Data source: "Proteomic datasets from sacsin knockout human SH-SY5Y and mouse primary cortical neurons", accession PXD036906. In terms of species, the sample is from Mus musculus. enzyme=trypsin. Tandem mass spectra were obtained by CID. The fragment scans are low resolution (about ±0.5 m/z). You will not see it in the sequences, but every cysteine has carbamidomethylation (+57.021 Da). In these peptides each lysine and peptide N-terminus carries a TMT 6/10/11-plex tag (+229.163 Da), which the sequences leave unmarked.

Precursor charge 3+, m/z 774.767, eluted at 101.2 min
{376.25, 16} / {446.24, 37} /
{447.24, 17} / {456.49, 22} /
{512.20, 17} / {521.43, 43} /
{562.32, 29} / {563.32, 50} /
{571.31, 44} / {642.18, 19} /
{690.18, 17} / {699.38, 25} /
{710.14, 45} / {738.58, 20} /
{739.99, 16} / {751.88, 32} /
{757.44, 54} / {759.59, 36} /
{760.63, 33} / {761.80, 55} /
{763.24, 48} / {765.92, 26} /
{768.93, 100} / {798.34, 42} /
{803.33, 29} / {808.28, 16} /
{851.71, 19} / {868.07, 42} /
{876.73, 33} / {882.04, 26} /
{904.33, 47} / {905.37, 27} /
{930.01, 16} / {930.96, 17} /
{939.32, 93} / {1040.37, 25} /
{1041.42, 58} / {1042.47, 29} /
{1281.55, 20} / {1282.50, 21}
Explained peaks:
446.24  y4
690.18  y6 +ED
803.33  y7 +L
904.33  y8 +T
1041.42  y9 +H
521.43  y9^2
1282.50  y11 +LQ
642.18  y11^2
763.24  y13^2 +LE
876.73  y15^2 +QV
571.31  b3 +LIN(deam)
699.38  b4 +Q
798.34  b5 +V
1040.37  b7 +LE
1281.55  b9 +LQ
710.14  b10^2 +H
939.32  b14^2
512.20  y9-18^2
930.01  b14-18^2
456.49  b2 or b6^2
808.28  b12-18^2 or b12-17^2
768.93  p-18^3
905.37  y8 M+1
1042.47  y9 M+1
Rank 1: LIN(deam)QVLELQHTLEDLSAR, probable
Modified residues: deamidation on N3 | Calculated mass: 2321.2794 Da | Share of listed intensity explained: 64% | Bonds covered: 9 of 17 | Measured neutral mass: 2321.279 Da